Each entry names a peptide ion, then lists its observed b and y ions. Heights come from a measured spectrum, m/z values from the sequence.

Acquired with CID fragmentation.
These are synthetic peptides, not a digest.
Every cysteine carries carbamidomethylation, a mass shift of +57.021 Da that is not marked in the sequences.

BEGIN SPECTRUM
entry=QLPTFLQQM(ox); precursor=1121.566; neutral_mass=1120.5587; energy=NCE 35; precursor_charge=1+
m/z (Th)      abundance (%) ion
422.1704      8.0           y3
535.2545      10.0          y4
587.3188      11.0          b5
682.3229      9.0           y5
700.4028      7.0           b6
783.3705      1.0           y6
828.4614      12.0          b7
880.4233      100.0         y7
956.5200      21.0          b8
993.5074      2.0           y8
END SPECTRUM

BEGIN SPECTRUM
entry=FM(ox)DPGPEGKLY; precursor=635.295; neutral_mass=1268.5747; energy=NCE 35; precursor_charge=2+
m/z (Th)      abundance (%) ion
182.0812      1.0           y1
295.1111      26.0          b2
410.1380      59.0          b3
423.2602      2.0           y3
430.7292      2.0           y8 2+
480.2816      18.0          y4
488.2157      7.0           b9 2+
507.1908      1.0           b4
544.7577      89.0          b10 2+
561.7604      2.0           y10 2+
564.2123      9.0           b5
609.3243      2.0           y5
661.2650      4.0           b6
706.3770      9.0           y6
763.3985      5.0           y7
790.3076      17.0          b7
847.3291      5.0           b8
860.4512      100.0         y8
975.4241      49.0          b9
1088.5081     8.0           b10
END SPECTRUM

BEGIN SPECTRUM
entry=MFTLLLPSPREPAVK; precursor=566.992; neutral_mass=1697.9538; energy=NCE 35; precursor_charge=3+
m/z (Th)      abundance (%) ion
279.1162      12.0          b2
380.1638      5.0           b3
414.2711      2.0           y4
442.2534      1.0           y8 2+
490.7798      19.0          y9 2+
493.2479      4.0           b4
547.3218      19.0          y10 2+
603.8639      30.0          y11 2+
606.3320      4.0           b5
660.4059      25.0          y12 2+
710.9297      100.0         y13 2+
719.4160      4.0           b6
776.9315      3.0           b14 2+
784.4639      18.0          y14 2+
END SPECTRUM

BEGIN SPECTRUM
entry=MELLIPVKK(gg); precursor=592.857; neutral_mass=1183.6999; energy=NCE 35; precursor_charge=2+
m/z (Th)      abundance (%) ion
261.0904      9.0           b2
349.7316      1.0           y5 2+
374.1744      16.0          b3
389.2507      4.0           y2
462.8157      1.0           y7 2+
487.2585      35.0          b4
488.3191      7.0           y3
527.3370      4.0           y8 2+
585.3719      100.0         y4
600.3425      5.0           b5
697.3953      1.0           b6
698.4559      26.0          y5
796.4637      3.0           b7
811.5400      9.0           y6
924.5587      8.0           b8
END SPECTRUM

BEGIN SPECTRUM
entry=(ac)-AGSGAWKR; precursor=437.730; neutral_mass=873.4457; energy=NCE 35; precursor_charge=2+
m/z (Th)      abundance (%) ion
171.0764      8.0           b2
175.1190      13.0          y1
258.1085      5.0           b3
280.6688      2.0           y4 2+
303.2139      10.0          y2
309.1795      21.0          y5 2+
315.1299      17.0          b4
352.6956      34.0          y6 2+
381.2063      100.0         y7 2+
386.1670      14.0          b5
489.2932      26.0          y3
560.3303      13.0          y4
572.2463      3.0           b6
617.3518      40.0          y5
704.3839      6.0           y6
761.4053      20.0          y7
END SPECTRUM

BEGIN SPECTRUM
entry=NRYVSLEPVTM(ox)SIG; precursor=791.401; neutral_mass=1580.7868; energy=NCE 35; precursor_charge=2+
m/z (Th)      abundance (%) ion
271.1513      2.0           b2
423.1908      2.0           y4
434.2146      2.0           b3
524.2385      9.0           y5
533.2831      26.0          b4
580.3090      2.0           b10 2+
620.3151      5.0           b5
623.3069      1.0           y6
653.8267      10.0          b11 2+
697.3427      26.0          b12 2+
720.3597      80.0          y7
733.3992      28.0          b6
734.3792      14.0          y13 2+
753.8847      48.0          b13 2+
849.4022      17.0          y8
862.4418      100.0         b7
962.4863      3.0           y9
1049.5183     16.0          y10
1058.5629     23.0          b9
1148.5868     1.0           y11
1159.6106     5.0           b10
1306.6460     4.0           b11
1311.6500     2.0           y12
END SPECTRUM

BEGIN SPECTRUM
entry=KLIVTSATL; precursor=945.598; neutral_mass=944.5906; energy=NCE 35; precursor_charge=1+
m/z (Th)      abundance (%) ion
355.2704      3.0           b3
454.3388      21.0          b4
492.2664      2.0           y5
555.3865      20.0          b5
591.3348      4.0           y6
642.4185      16.0          b6
704.4189      2.0           y7
713.4556      90.0          b7
814.5033      100.0         b8
END SPECTRUM

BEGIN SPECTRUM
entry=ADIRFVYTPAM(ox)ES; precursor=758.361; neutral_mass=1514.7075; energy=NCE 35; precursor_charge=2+
m/z (Th)      abundance (%) ion
382.1279      3.0           y3
456.2565      3.0           b4
532.2822      4.0           b9 2+
550.2177      84.0          y5
603.3250      5.0           b5
641.3184      5.0           b11 2+
651.2654      53.0          y6
665.3290      6.0           y11 2+
702.3933      28.0          b6
705.8397      33.0          b12 2+
722.8425      7.0           y12 2+
814.3287      19.0          y7
865.4567      55.0          b7
913.3972      4.0           y8
966.5043      100.0         b8
1060.4656     4.0           y9
1134.5942     6.0           b10
1281.6296     5.0           b11
END SPECTRUM

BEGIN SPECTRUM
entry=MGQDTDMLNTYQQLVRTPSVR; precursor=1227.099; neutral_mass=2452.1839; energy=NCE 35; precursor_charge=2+
m/z (Th)      abundance (%) ion
458.2722      4.0           y4
559.3198      3.0           y5
673.8806      1.0           y11 2+
715.4210      1.0           y6
724.4044      2.0           y12 2+
781.4259      2.0           y13 2+
837.9680      2.0           y14 2+
903.4882      100.0         y15 2+
961.0016      4.0           y16 2+
1011.5255     73.0          y17 2+
1069.0389     2.0           y18 2+
1161.5790     1.0           y20 2+
1183.6906     2.0           y10
1894.8785     2.0           b16
1995.9263     2.0           b17
END SPECTRUM

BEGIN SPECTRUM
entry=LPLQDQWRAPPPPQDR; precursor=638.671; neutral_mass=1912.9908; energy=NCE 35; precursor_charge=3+
m/z (Th)      abundance (%) ion
211.1441      5.3           b2
306.6586      3.5           y5 2+
355.1850      3.5           y6 2+
403.7114      24.6          y7 2+
452.2867      3.5           b4
515.2573      3.5           y4
517.2805      5.3           y9 2+
519.2800      10.5          b8 2+
554.7985      22.8          b9 2+
567.3137      7.0           b5
603.3250      15.8          b10 2+
610.3202      8.8           y10 2+
612.3100      10.5          y5
651.8513      3.5           b11 2+
674.3495      29.8          y11 2+
709.3628      22.8          y6
731.8629      22.8          y12 2+
795.8922      59.7          y13 2+
806.4155      22.8          y7
812.9333      1.8           b14 2+
852.4343      100.0         y14 2+
870.4468      12.3          b15 2+
877.4526      5.3           y8
900.9606      22.8          y15 2+
1108.5898     7.0           b9
END SPECTRUM